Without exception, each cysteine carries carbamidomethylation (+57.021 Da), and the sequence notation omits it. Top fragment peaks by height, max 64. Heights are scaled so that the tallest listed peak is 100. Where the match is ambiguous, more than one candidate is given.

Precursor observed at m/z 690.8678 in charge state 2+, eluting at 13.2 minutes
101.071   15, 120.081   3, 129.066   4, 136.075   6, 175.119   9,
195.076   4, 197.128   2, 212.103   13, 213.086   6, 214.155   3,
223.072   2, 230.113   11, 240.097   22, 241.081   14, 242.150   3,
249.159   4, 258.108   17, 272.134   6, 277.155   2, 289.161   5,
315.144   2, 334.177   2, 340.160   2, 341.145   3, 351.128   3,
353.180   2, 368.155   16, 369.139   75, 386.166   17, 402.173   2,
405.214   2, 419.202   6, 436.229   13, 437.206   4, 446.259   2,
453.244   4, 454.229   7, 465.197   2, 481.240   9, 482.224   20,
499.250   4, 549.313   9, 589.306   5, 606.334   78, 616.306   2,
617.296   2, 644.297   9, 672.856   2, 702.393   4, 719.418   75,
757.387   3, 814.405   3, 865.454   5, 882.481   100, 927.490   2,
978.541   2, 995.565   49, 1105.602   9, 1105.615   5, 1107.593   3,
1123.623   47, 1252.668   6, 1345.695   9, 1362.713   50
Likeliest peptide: QEQLYLGLFNR
P(correct): 99%
Chemical formula: C63H97N17O18
Precursor error: +0.9 ppm
Bond coverage: 10 of 10
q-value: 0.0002
Peak labels:
- a(1), 101.071
- immonium F, 120.081
- immonium Y, 136.075
- y(1), 175.119
- internal QL-CO, 214.155
- a(2), 230.113
- b(2)-H2O, 240.097
- b(2)-NH3, 241.081
- internal QL, 242.150
- internal LY-CO, 249.159
- b(2), 258.108
- y(2)-NH3, 272.134
- internal LY, 277.155
- y(2), 289.161
- internal YLG, 334.177
- b(3)-H2O, 368.155
- b(3)-NH3, 369.139
- b(3), 386.166
- internal QLY, 405.214
- y(3)-NH3, 419.202
- y(3), 436.229
- b(4)-H2O, 481.240
- b(4)-NH3, 482.224
- b(4), 499.250
- y(4), 549.313
- y(5)-NH3, 589.306
- y(5), 606.334
- b(5)-H2O, 644.297
- y(6)-NH3, 702.393
- y(6), 719.418
- b(6)-H2O, 757.387
- b(7)-H2O, 814.405
- y(7)-NH3, 865.454
- y(7), 882.481
- b(8)-H2O, 927.490
- y(8)-NH3, 978.541
- y(8), 995.565
- y(9), 1123.623
- y(10), 1252.668

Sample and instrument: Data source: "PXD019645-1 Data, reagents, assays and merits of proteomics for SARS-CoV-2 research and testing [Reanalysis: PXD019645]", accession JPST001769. The proteins underwent trypsin digestion. The instrument in this experiment was Orbitrap Fusion Lumos.